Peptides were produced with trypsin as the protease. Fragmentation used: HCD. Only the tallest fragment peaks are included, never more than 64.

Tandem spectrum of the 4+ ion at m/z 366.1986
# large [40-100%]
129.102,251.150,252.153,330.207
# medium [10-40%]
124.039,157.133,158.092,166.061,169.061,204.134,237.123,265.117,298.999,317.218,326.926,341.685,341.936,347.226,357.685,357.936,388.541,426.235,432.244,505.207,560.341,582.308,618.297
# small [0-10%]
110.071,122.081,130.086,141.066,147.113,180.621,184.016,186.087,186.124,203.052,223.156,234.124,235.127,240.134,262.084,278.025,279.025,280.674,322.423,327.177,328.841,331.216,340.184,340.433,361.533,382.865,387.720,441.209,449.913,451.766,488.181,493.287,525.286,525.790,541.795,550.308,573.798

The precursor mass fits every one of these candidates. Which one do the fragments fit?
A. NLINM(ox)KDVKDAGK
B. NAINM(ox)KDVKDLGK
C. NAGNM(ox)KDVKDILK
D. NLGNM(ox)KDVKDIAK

Chosen: B (NAINM(ox)KDVKDLGK). Count the b and y ions that match: 3 for A, 15 for B, 4 for C and 2 for D.

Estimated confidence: 99%
Fragment matches:
330.207	y6++
129.102	y1-H2O
432.244	y4
388.541	y10+++
317.218	y3
204.134	y2
158.092	a2
560.341	y5
505.207	int(NM(ox)KD)
582.308	y10++
426.235	y11+++
169.061	b2-NH3
550.308	y10-CH4SO++
186.087	b2
147.113	y1
451.766	y8++
387.720	y7++
525.790	y9++ M+1
525.286	y9++
130.086	y1-NH3
573.798	y10-NH3++
493.287	y9-CH4SO++
449.913	y12+++
186.124	y2-H2O
280.674	y5++